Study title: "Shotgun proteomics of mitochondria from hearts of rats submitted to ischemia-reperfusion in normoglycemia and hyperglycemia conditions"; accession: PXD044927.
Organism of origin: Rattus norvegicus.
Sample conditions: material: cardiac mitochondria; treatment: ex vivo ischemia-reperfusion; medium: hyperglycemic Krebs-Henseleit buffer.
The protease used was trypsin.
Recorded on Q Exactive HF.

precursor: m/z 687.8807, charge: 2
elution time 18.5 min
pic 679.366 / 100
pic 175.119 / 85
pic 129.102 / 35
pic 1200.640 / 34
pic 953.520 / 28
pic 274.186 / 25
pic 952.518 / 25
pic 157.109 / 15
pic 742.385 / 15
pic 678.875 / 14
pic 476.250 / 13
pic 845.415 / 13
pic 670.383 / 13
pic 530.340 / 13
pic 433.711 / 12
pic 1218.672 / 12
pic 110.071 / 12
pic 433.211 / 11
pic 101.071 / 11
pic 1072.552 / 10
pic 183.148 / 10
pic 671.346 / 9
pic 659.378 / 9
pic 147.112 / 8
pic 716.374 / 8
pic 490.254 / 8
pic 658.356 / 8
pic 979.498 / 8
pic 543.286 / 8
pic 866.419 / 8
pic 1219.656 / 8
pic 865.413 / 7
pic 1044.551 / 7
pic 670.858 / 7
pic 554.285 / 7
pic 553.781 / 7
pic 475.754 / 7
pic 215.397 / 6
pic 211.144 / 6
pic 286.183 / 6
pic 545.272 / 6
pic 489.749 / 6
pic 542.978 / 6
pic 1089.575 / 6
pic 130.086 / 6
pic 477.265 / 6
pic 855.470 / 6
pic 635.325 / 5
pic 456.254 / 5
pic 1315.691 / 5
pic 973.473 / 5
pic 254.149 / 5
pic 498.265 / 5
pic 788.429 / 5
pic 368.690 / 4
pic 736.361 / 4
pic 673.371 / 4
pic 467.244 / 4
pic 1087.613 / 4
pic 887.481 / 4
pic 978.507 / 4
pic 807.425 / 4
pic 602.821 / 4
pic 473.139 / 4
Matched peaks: 175.119 y1 +R, 530.340 y5, 659.378 y6 +E, 788.429 y7 +E, 887.481 y8 +V, 1087.613 y10 +SL, 1218.672 y11 +M, 716.374 b6, 845.415 b7 +E, 973.473 b9 +GA, 1072.552 b10 +V, 1200.640 b11 +K, 157.109 y1-H2O, 286.183 y2-NH3, 1044.551 a10, 678.875 p-H2O(2+), 679.366 p-NH3(2+)
Proposed peptide: RMSLVEEGAVKR - firm
Formula: C57H103N19O18S
Theoretical neutral mass: 1373.7449 Da
Mass error: +1.4 ppm
Explained intensity: 45%